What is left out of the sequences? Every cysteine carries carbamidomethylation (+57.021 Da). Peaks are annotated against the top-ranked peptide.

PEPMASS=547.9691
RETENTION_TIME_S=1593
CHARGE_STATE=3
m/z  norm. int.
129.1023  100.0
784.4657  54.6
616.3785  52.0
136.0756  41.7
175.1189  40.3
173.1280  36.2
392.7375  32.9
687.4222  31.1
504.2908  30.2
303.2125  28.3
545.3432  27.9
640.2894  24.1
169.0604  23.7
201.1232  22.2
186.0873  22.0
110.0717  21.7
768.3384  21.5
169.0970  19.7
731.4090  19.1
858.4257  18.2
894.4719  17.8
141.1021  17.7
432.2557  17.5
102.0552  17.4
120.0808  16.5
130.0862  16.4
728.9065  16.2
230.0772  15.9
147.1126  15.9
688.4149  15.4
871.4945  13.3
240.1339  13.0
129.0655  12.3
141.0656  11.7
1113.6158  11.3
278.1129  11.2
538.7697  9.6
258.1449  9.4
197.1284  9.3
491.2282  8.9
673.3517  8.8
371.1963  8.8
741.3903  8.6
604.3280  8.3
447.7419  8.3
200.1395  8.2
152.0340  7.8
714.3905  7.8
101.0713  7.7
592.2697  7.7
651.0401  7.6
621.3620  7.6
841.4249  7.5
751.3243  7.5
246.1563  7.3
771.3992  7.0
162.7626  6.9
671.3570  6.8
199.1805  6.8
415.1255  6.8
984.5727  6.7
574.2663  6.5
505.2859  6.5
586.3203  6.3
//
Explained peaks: y1 +R at 175.1189, y2 +K at 303.2125, y3 +E at 432.2557, y4 +L at 545.3432, y5 +A at 616.3785, y6 +A at 687.4222, y7 +P at 784.4657, y7 2+ at 392.7375, y8 +S at 871.4945, y9 +L at 984.5727, y10 +E at 1113.6158, y11 2+ +K at 621.3620, y14 2+ +GSA at 728.9065, b2 +GQ at 186.0873, b8 at 771.3992, b9 +S at 858.4257, b2-NH3 at 169.0604, PAA internal at 240.1339, imm(Q) at 101.0713, imm(E) at 102.0552
Proposed peptides:
1. GQGSAKELSPAALEKR	0.99
Elemental formula: C69H120N22O24
Calculated mass: 1640.8846 Da
Explained intensity: 40%
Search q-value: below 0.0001
Protein's organism: Homo sapiens
Observed mass: 1640.885 Da

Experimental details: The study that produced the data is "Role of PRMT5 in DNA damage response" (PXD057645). The analysed material came from Homo sapiens. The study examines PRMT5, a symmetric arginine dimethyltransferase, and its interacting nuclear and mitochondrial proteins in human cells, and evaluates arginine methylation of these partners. The enzyme used for digestion was trypsin. Recorded with HCD fragmentation (instrument: Orbitrap Exploris 240).